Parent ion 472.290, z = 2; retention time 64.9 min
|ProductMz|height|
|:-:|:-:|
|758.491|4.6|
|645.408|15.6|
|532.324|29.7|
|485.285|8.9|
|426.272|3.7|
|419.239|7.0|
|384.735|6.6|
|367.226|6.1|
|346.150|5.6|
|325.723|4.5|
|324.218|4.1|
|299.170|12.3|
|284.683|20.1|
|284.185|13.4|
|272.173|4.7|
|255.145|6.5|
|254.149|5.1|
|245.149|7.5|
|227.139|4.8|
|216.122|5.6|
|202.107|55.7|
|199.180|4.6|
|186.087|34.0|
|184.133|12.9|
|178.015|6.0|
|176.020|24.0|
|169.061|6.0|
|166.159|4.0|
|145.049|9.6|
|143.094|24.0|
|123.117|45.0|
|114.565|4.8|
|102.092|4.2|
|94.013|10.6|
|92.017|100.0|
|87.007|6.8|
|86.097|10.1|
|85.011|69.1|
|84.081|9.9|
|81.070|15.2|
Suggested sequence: ANLIIFPR
Probability: 0.99
Modified residues: none | Explained intensity: 21% | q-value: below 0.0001 | From protein: 60S ribosomal protein L13 (Esi_0084_0036, D7G7K6) | Organism: Ectocarpus siliculosus | Precursor neutral mass: 942.565 Da
Peak assignments: 86.097: imm(L/I), 169.061: b2-NH3, 186.087: b2, 255.145: y2-NH3, 272.173: y2, 299.170: b3, 419.239: y3, 532.324: y4, 645.408: y5, 758.491: y6

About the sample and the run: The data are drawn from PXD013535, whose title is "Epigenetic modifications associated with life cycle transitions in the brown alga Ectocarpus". The analysed material came from Ectocarpus siliculosus. Experimental condition: strain: Ec32; material: histones from isolated nuclei; extract: acid-extracted histones, SDS-PAGE gel band, protease digest. Enzyme: trypsin. Spectra were recorded on Q Exactive HF-X using HCD fragmentation.